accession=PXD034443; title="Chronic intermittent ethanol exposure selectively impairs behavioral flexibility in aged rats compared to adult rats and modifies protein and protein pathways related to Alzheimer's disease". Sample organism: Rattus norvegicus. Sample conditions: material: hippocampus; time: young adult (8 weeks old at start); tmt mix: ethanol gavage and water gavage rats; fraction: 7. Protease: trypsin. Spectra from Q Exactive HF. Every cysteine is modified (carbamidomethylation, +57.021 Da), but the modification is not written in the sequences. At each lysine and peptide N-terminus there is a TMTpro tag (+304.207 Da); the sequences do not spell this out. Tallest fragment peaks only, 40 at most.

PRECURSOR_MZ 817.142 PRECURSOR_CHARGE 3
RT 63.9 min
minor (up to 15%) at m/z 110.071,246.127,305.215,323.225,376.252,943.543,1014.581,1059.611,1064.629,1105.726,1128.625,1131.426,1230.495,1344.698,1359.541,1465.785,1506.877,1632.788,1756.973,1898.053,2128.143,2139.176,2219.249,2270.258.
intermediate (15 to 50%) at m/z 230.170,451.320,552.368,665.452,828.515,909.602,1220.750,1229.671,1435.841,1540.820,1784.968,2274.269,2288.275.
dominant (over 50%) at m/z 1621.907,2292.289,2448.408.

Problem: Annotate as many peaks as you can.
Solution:
451.320 → y1 +K
552.368 → y2 +T
665.452 → y3 +L
828.515 → y4 +Y
943.543 → y5 +D
1014.581 → y6 +A
1128.625 → y7 +N
1229.671 → y8 +T
1344.698 → y9 +D
1540.820 → y11 +PV
376.252 → b1 +A
909.602 → b3 +TK
1105.726 → b5 +PV
1220.750 → b6 +D
1435.841 → b8 +TN
1506.877 → b9 +A
1621.907 → b10 +D
1784.968 → b11 +Y
1898.053 → b12 +L
1756.973 → a11
305.215 → intact tag

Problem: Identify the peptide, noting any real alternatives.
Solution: ATKPVDTNADYLTK
ID confidence: 0.99

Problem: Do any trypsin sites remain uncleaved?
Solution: Count: 0.

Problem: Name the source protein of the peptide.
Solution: A-kinase anchor protein 11 (Akap11, Q62924), residues 168 to 181.